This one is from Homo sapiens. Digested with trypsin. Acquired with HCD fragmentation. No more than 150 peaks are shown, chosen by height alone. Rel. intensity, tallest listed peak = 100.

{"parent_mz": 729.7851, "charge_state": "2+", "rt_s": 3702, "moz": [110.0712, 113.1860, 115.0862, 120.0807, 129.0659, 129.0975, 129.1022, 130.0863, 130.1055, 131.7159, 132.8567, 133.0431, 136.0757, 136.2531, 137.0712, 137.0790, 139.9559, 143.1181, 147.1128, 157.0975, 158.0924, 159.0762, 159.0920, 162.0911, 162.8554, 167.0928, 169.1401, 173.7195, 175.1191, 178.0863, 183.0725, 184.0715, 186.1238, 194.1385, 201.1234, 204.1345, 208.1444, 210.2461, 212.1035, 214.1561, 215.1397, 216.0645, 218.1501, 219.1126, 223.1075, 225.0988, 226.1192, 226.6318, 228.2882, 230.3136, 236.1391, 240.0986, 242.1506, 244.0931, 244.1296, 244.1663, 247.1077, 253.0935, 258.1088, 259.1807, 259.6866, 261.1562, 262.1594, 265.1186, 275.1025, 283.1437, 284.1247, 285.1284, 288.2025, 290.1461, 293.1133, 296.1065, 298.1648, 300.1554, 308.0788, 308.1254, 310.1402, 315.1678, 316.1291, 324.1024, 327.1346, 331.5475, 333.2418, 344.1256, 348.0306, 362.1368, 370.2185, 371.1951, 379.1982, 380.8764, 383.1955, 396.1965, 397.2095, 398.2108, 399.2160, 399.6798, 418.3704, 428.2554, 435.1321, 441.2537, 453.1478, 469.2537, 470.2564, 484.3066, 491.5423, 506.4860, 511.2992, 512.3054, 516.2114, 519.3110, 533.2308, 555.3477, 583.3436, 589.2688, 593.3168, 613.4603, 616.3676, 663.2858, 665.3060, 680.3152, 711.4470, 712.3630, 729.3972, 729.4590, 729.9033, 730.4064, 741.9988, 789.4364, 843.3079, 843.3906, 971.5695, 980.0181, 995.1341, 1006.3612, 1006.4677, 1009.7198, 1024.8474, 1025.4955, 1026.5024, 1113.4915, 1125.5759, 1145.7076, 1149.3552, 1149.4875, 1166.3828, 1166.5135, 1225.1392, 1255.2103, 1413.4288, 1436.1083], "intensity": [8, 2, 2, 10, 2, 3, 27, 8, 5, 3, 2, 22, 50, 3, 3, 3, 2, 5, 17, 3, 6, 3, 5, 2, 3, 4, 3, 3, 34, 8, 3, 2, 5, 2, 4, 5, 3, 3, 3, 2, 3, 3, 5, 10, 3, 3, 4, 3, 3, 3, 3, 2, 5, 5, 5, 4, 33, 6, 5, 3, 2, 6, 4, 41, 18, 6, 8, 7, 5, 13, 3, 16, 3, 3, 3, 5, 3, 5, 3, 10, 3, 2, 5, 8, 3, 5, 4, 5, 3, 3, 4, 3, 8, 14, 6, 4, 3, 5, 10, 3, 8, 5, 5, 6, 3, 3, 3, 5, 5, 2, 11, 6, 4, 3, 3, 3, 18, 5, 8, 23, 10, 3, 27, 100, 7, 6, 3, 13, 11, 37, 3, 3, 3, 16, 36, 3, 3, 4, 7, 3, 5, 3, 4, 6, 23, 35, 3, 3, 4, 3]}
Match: [+42.0106]-SYC[+57.0215]YYFNEDR (near certain)
Precursor mass error: -0.1 ppm; Backbone bonds with an ion: 5 of 9; Measured neutral mass: 1457.556 Da; Order taken from the database: S1-Y2, Y4-F6, N7-E8
Assignments:
- 120.0807: immonium F
- 133.0431: immonium C(cam)
- 136.0757: immonium Y
- 137.0790: immonium Y 13C
- 158.0924: y1-NH3
- 175.1191: y1
- 265.1186: a2
- 275.1025: b2-H2O
- 290.1461: y2
- 293.1133: b2
- 435.1321: b3-H2O
- 453.1478: b3
- 533.2308: y4